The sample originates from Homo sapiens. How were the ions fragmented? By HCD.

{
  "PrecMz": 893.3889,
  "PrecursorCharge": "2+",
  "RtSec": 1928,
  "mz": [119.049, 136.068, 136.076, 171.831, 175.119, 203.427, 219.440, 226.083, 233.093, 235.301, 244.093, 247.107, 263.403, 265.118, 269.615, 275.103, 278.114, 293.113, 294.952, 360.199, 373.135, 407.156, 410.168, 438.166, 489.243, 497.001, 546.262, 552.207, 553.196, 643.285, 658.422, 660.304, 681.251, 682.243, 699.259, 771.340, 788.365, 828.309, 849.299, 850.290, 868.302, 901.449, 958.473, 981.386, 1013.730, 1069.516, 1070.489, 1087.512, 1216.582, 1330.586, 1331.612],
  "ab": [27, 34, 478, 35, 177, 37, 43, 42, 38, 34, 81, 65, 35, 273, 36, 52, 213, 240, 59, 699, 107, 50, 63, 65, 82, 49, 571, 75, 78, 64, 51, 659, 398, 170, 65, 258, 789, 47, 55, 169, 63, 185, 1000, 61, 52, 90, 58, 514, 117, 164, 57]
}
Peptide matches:
- EYYNEEGLQNGEGQR (very high, 99%)
PTMs: none
Chemical formula: C74H108N22O30
Theoretical neutral mass: 1784.7602 Da
Precursor mass error: +1.7 ppm
Explained intensity: 83%
Cleavages seen: 10 of 14
Protein match: Protein 4.2 (EPB42, P16452)
Position in protein: 306-320
Protein's organism: Homo sapiens
Fragment matches: 958.473 is y9, 788.365 is y7, 360.199 is y3, 660.304 is y6, 546.262 is y5, 1087.512 is y10, 136.076 is Imm-Y, 681.251 is b5-H2O, 265.118 is a2, 771.340 is y7-NH3, 293.113 is b2, 278.114 is internal YN, 901.449 is y8, 175.119 is y1, 373.135 is internal NEE, 489.243 is y4, 244.093 is internal NE, 553.196 is b4-NH3, 552.207 is b4-H2O, 438.166 is b3-H2O, 699.259 is b5, 643.285 is y6-NH3, 868.302 is b7-NH3, 981.386 is b8-NH3, 1070.489 is y10-NH3, 275.103 is b2-H2O, 407.156 is internal YNE, 828.309 is b6, 226.083 is internal NE-H2O